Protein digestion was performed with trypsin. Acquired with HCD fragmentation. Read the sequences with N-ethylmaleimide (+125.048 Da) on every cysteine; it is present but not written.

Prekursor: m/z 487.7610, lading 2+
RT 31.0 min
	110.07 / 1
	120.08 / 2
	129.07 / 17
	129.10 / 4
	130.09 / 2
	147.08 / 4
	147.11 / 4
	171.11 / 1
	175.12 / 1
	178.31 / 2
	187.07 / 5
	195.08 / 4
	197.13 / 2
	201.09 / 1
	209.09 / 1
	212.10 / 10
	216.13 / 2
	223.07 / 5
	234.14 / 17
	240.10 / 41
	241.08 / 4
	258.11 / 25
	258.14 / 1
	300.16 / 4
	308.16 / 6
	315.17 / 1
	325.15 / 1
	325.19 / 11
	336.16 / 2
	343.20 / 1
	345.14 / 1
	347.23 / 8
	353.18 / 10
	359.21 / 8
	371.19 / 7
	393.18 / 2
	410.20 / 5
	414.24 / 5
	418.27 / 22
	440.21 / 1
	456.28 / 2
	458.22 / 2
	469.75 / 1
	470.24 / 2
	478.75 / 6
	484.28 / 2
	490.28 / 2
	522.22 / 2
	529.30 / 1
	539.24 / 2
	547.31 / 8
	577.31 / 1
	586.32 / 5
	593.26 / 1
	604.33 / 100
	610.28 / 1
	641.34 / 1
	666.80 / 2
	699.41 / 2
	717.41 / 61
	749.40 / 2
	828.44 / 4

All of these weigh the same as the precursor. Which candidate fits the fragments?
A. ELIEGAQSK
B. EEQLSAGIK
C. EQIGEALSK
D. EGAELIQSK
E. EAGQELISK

C, EQIGEALSK. Tally of matched b and y ions: 2 for A, 1 for B, 10 for C, 6 for D and 7 for E.

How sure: 99%
Assigned peaks: 604.33 [y6], 717.41 [y7], 240.10 [b2-H2O], 258.11 [b2], 418.27 [y4], 234.14 [y2], 353.18 [b3-H2O], 347.23 [y3], 359.21 [y7²⁺], 547.31 [y5], 371.19 [b3], 478.75 [precursor-H2O²⁺], 586.32 [y6-H2O], 410.20 [b4-H2O], 187.07 [internal GE], 414.24 [y8-H2O²⁺], 241.08 [b2-NH3], 828.44 [y8-NH3], 147.11 [y1], 129.10 [y1-H2O], 300.16 [internal IGE], 539.24 [b5-H2O], 216.13 [y2-H2O], 130.09 [y1-NH3], 699.41 [y7-H2O], 610.28 [b6-H2O], 343.20 [a3], 201.09 [internal EA], 529.30 [y5-H2O], 171.11 [internal IG]